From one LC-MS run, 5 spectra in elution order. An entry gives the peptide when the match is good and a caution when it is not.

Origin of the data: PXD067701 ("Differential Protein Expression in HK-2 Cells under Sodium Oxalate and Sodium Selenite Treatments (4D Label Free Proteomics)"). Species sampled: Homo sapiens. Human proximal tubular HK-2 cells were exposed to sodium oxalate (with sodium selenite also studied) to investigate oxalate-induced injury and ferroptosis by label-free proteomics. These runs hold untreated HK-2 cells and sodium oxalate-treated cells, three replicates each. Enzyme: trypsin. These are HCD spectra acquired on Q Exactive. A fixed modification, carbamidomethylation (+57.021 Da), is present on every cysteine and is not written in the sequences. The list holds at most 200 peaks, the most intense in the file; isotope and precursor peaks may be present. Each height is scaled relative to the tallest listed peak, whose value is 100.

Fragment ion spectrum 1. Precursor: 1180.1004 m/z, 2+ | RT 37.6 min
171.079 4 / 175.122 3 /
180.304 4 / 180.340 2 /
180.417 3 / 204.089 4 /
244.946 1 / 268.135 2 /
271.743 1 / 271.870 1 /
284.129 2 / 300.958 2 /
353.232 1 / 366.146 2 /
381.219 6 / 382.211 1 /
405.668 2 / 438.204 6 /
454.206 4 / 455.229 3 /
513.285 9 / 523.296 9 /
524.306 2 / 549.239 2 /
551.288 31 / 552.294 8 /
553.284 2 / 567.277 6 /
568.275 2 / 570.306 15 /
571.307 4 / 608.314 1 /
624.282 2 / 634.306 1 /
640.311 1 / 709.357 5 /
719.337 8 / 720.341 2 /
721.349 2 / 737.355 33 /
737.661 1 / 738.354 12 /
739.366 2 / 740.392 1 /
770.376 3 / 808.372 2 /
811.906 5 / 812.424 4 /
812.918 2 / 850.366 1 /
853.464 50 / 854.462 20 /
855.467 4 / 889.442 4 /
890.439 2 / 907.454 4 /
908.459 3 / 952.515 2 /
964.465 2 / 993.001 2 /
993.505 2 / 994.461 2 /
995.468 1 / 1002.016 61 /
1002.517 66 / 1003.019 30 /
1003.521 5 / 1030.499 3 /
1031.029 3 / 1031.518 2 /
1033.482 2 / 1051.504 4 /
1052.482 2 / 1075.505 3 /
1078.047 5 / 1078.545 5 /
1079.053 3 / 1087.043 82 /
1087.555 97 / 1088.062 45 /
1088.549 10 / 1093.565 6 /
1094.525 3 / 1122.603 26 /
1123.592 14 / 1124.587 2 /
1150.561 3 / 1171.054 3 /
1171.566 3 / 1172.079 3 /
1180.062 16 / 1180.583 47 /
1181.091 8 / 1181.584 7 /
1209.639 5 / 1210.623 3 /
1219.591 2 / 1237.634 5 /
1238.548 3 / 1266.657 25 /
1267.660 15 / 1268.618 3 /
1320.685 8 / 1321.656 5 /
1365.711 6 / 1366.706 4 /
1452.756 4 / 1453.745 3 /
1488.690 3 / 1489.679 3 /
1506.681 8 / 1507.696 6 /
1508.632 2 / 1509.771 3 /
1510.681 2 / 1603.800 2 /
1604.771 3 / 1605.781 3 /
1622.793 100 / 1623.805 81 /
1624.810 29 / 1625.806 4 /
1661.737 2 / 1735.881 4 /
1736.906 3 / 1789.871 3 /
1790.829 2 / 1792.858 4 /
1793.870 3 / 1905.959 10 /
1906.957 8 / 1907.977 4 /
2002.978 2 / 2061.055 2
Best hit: GEP(ox)GPP(ox)GLP(ox)GSVGSP(ox)GVP(ox)GIGPP(ox)GAR (prob. 70%)
Measured neutral mass: 2358.186 Da
What each peak is: 171.079: int(P(ox)G) | 175.122: y_1+ | 513.285: y_5+ | 549.239: b_6-H2O+ | 551.288: int(P(ox)GPP(ox)GL) | 552.294: int(P(ox)GPP(ox)GL) isotope | 553.284: y_6-NH3+ | 570.306: y_6+ | 571.307: y_6+ isotope | 709.357: a_8+ | 719.337: b_8-H2O+ | 720.341: b_8-H2O+ isotope | 737.355: b_8+ | 738.354: b_8+ isotope | 740.392: y_8+ | 811.906: y_18++ | 853.464: y_9+ | 854.462: y_9+ isotope | 855.467: y_9+ 2nd isotope | 952.515: y_10+ | 993.001: y_22-H2O++ | 993.505: y_22-H2O++ isotope | 994.461: b_11+ | 995.468: b_11+ isotope | 1002.016: y_22++ | 1002.517: y_22++ isotope | 1003.019: y_22++ 2nd isotope | 1003.521: y_22++ 3rd isotope | 1075.505: b_12-H2O+ | 1078.047: y_24-H2O++ | 1078.545: y_24-H2O++ isotope | 1079.053: y_24-H2O++ 2nd isotope | 1087.043: y_24++ | 1122.603: y_12+ | 1150.561: b_13+ | 1171.054: prec-H2O++ | 1171.566: prec-H2O++ isotope | 1209.639: y_13+ | 1266.657: y_14+ | 1267.660: y_14+ isotope | 1365.711: y_15+ | 1366.706: y_15+ isotope | 1452.756: y_16+ | 1488.690: b_17-H2O+ | 1506.681: b_17+ | 1507.696: b_17+ isotope | 1509.771: y_17+ | 1604.771: y_18-H2O+ | 1605.781: y_18-H2O+ isotope | 1622.793: y_18+ | 1623.805: y_18+ isotope | 1624.810: y_18+ 2nd isotope | 1625.806: y_18+ 3rd isotope | 1735.881: y_19+ | 1789.871: b_20+ | 1905.959: y_21+ | 1906.957: y_21+ isotope

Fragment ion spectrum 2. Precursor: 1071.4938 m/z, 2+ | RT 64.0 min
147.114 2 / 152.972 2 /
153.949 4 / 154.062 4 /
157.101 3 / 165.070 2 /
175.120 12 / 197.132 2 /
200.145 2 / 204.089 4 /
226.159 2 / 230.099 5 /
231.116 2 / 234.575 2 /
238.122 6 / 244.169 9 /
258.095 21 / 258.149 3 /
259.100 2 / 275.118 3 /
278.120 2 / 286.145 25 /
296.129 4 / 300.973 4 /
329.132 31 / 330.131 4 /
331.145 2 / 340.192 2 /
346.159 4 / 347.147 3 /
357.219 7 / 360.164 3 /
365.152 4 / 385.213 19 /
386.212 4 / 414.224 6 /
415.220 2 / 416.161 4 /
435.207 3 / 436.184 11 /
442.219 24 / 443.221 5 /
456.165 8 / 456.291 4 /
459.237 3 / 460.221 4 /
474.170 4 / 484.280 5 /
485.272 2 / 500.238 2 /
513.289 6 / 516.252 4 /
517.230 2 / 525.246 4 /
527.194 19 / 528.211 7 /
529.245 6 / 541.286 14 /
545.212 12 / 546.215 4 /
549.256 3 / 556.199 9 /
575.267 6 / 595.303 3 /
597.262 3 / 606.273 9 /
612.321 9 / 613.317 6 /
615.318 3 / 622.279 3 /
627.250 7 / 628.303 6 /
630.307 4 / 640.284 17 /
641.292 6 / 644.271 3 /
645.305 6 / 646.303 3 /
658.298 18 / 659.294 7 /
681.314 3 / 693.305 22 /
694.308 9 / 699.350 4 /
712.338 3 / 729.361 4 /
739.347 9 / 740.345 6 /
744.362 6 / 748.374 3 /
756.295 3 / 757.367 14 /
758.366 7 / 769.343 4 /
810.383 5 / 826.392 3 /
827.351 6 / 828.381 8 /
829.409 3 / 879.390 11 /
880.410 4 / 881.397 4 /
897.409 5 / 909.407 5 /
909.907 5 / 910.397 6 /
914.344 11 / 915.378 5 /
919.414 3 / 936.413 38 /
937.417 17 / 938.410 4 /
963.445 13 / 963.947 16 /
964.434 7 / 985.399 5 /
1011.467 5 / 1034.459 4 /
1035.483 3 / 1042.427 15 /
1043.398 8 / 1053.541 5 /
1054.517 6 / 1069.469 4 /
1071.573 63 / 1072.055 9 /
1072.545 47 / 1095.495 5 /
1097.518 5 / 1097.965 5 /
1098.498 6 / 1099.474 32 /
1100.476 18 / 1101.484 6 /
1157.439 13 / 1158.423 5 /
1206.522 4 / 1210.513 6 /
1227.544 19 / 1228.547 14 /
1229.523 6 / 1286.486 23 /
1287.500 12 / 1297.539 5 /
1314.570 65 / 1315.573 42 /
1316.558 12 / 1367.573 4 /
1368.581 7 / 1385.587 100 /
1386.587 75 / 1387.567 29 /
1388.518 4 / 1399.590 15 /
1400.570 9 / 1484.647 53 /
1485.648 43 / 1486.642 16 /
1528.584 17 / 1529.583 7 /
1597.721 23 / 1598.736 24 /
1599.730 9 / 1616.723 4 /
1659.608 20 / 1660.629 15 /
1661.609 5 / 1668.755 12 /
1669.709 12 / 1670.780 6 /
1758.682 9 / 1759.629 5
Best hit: ESPCALVASQYGWSGNMER (prob. 99%)
Error: +19.8 ppm | Bonds covered: 15 of 18 | Species: Homo sapiens | Measured neutral mass: 2140.973 Da
What each peak is: 175.120: y_1+ | 230.099: int(PC-CO) | 258.095: int(PC) | 258.149: int(VAS) | 259.100: int(PC) isotope | 286.145: a_3+ | 296.129: b_3-H2O+ | 329.132: int(PCA) | 331.145: int(GWS) | 416.161: int(SPCA) | 435.207: y_3+ | 436.184: int(SQYG) | 442.219: int(PCAL) | 443.221: int(PCAL) isotope | 456.165: b_4-H2O+ | 474.170: b_4+ | 527.194: b_5-H2O+ | 541.286: int(PCALV) | 545.212: b_5+ | 546.215: b_5+ isotope | 549.256: y_4+ | 606.273: y_5+ | 612.321: int(PCALVA) | 640.284: b_6-H2O+ | 641.292: b_6-H2O+ isotope | 658.298: b_6+ | 693.305: y_6+ | 694.308: y_6+ isotope | 739.347: b_7-H2O+ | 740.345: b_7-H2O+ isotope | 757.367: b_7+ | 758.366: b_7+ isotope | 810.383: b_8-H2O+ | 826.392: y_15-NH3++ | 828.381: b_8+ | 879.390: y_7+ | 897.409: b_9-H2O+ | 936.413: y_8+ | 937.417: y_8+ isotope | 963.445: y_17++ | 963.947: y_17++ isotope | 1099.474: y_9+ | 1100.476: y_9+ isotope | 1101.484: y_9+ 2nd isotope | 1206.522: b_11+ | 1210.513: y_10-NH3+ | 1227.544: y_10+ | 1228.547: y_10+ isotope | 1297.539: y_11-NH3+ | 1314.570: y_11+ | 1315.573: y_11+ isotope | 1367.573: y_12-H2O+ | 1368.581: y_12-NH3+ | 1385.587: y_12+ | 1386.587: y_12+ isotope | 1484.647: y_13+ | 1485.648: y_13+ isotope | 1486.642: y_13+ 2nd isotope | 1597.721: y_14+ | 1598.736: y_14+ isotope | 1599.730: y_14+ 2nd isotope | 1668.755: y_15+

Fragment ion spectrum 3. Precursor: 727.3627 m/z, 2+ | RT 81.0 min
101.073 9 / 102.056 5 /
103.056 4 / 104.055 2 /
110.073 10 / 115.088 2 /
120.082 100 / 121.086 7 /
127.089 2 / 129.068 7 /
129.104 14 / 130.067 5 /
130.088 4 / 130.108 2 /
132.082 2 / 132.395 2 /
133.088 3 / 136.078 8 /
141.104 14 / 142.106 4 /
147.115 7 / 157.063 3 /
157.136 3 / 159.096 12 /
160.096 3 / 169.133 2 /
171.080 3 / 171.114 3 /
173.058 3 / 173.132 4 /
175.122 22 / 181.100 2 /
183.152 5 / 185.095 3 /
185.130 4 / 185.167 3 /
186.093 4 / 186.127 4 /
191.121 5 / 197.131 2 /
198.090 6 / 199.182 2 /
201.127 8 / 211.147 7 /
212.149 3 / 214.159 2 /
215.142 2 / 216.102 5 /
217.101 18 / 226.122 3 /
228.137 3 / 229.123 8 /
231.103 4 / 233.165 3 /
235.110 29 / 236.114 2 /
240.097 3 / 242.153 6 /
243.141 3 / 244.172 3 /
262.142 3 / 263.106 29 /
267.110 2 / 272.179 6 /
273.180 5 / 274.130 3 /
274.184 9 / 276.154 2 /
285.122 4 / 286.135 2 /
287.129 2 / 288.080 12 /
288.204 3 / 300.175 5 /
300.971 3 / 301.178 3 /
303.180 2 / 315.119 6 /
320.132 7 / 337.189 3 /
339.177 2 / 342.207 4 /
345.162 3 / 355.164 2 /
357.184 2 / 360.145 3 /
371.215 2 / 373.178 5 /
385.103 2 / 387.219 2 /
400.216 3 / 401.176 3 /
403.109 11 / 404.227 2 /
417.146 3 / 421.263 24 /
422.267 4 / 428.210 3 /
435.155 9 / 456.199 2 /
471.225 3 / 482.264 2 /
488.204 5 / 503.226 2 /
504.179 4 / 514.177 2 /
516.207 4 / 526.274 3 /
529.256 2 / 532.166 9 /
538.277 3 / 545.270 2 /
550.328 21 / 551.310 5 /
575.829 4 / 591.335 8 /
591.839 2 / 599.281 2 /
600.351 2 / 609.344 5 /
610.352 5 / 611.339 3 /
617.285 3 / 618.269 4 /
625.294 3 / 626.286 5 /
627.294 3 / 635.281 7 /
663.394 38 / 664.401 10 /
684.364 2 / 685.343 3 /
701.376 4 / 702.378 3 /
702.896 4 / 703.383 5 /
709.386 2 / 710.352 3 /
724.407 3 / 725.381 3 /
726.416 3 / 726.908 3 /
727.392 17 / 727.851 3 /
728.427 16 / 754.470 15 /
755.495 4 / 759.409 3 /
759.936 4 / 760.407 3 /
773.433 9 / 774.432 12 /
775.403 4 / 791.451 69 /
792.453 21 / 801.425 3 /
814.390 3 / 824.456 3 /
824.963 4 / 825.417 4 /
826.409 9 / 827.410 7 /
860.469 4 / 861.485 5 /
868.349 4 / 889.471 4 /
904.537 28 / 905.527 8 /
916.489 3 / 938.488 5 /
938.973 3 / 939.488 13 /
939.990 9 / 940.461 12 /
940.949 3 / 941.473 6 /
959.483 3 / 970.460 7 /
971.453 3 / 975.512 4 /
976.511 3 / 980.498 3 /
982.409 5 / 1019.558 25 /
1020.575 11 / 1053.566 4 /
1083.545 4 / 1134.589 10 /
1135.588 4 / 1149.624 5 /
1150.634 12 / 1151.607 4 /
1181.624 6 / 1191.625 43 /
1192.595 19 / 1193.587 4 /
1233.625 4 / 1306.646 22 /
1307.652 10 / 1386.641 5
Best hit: FDGDDIQLEFVR (prob. 99%)
Error: +15.4 ppm | Bonds covered: 10 of 11 | Species: Homo sapiens | Measured neutral mass: 1452.711 Da
What each peak is: 101.073: Imm-Q | 102.056: Imm-E | 120.082: Imm-F | 121.086: Imm-F isotope | 173.058: int(DG) | 175.122: y_1+ | 201.127: int(DI-CO) | 214.159: int(IQ-CO) | 229.123: int(DI) | 235.110: a_2+ | 236.114: a_2+ isotope | 242.153: int(IQ) | 263.106: b_2+ | 274.184: y_2+ | 320.132: b_3+ | 357.184: int(DIQ) | 387.219: y_6-H2O++ | 404.227: y_3-NH3+ | 417.146: b_4-H2O+ | 421.263: y_3+ | 422.267: y_3+ isotope | 435.155: b_4+ | 532.166: b_5-H2O+ | 663.394: y_5+ | 664.401: y_5+ isotope | 773.433: y_6-H2O+ | 774.432: y_6-NH3+ | 791.451: y_6+ | 792.453: y_6+ isotope | 904.537: y_7+ | 1019.558: y_8+ | 1134.589: y_9+ | 1135.588: y_9+ isotope | 1191.625: y_10+ | 1306.646: y_11+ | 1307.652: y_11+ isotope

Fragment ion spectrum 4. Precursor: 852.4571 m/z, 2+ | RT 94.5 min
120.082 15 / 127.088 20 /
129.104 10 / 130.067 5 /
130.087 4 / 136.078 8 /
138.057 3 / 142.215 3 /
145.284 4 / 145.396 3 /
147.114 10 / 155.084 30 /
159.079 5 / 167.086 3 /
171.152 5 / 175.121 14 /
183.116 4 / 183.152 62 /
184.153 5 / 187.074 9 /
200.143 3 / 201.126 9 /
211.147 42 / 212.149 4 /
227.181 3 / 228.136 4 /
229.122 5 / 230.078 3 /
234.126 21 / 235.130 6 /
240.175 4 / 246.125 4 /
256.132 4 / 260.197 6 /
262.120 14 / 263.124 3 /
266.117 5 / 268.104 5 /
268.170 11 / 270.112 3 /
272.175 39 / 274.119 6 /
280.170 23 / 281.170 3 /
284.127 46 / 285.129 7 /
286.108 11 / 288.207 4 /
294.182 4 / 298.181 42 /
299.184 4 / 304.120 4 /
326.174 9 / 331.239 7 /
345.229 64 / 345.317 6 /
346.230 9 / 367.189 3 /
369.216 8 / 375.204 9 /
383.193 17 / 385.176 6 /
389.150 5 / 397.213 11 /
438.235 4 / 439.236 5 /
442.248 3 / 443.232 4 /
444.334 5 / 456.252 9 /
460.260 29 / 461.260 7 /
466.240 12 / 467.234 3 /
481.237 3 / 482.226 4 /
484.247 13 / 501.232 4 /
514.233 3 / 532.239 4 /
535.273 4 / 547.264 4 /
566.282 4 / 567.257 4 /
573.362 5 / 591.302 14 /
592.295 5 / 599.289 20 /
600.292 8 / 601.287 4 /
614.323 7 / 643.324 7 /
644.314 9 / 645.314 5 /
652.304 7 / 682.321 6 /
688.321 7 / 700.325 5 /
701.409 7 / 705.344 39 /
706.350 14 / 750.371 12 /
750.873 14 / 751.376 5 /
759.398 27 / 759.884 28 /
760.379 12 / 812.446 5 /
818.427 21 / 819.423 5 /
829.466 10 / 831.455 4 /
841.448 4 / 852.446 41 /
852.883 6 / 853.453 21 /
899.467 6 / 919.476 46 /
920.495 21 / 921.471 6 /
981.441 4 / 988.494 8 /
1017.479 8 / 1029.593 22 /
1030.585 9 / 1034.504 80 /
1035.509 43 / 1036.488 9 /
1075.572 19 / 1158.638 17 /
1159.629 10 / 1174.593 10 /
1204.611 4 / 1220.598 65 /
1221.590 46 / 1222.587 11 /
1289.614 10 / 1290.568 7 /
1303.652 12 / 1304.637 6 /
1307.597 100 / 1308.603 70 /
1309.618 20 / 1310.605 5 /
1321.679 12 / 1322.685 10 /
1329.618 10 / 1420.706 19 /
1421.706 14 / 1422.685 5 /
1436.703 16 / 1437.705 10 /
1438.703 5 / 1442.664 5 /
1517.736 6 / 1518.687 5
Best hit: GPLDYESLQQELALK (prob. 90%)
Error: +12.8 ppm | Bonds covered: 11 of 14 | Species: Homo sapiens | Measured neutral mass: 1702.900 Da
What each peak is: 127.088: a_2+ | 129.104: y_1-H2O+ | 130.087: y_1-NH3+ | 136.078: Imm-Y | 147.114: y_1+ | 155.084: b_2+ | 240.175: a_3+ | 260.197: y_2+ | 268.170: b_3+ | 331.239: y_3+ | 383.193: b_4+ | 573.362: y_5+ | 701.409: y_6+ | 812.446: y_7-NH3+ | 829.466: y_7+ | 852.446: prec++ | 1029.593: y_9+ | 1158.638: y_10+ | 1321.679: y_11+ | 1322.685: y_11+ isotope | 1436.703: y_12+ | 1437.705: y_12+ isotope | 1438.703: y_12+ 2nd isotope

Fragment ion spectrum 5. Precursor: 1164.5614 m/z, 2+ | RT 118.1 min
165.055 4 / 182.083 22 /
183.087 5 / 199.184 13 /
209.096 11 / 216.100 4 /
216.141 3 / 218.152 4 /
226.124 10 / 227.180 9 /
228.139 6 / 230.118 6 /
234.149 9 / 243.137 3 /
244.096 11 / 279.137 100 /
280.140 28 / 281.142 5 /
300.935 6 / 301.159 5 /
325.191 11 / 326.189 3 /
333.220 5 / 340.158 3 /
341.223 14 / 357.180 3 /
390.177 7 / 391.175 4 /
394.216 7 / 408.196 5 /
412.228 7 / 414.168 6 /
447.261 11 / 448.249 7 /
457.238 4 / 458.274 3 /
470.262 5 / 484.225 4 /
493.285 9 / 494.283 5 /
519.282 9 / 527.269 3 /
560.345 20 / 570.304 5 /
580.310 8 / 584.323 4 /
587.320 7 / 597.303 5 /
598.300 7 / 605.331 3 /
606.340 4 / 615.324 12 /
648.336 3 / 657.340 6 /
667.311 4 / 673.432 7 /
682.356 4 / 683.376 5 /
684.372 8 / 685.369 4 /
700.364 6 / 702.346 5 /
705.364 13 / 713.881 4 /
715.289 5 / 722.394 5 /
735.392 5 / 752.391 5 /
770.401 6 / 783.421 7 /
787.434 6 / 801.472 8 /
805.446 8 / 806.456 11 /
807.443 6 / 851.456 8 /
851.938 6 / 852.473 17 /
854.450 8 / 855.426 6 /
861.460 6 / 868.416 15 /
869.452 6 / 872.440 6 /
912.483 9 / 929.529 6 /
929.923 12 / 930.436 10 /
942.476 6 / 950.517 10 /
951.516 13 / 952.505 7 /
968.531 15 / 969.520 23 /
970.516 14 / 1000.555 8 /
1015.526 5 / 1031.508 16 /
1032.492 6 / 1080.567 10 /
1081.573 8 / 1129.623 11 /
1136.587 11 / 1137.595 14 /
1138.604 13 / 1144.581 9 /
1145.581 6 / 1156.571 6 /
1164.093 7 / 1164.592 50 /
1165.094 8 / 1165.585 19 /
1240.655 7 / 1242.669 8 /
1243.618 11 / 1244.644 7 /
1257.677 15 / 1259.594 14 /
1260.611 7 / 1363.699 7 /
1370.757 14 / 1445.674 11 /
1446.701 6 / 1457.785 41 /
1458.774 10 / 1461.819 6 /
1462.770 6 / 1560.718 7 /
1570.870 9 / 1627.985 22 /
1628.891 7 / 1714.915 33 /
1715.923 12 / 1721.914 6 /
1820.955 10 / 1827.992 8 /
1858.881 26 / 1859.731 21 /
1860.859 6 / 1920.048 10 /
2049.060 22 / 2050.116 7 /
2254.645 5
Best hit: LINEPSNDWDIYYWATEAK (prob. 90%)
Error: +14.4 ppm | Bonds covered: 13 of 18 | Species: Homo sapiens | Measured neutral mass: 2327.108 Da
What each peak is: 199.184: a_2+ | 218.152: y_2+ | 227.180: b_2+ | 341.223: b_3+ | 448.249: y_4+ | 470.262: b_4+ | 519.282: y_5+ | 705.364: y_6+ | 868.416: y_7+ | 929.923: y_15++ | 1031.508: y_8+ | 1144.581: y_9+ | 1145.581: y_9+ isotope | 1259.594: y_10+ | 1445.674: y_11+ | 1560.718: y_12+ | 1858.881: y_15+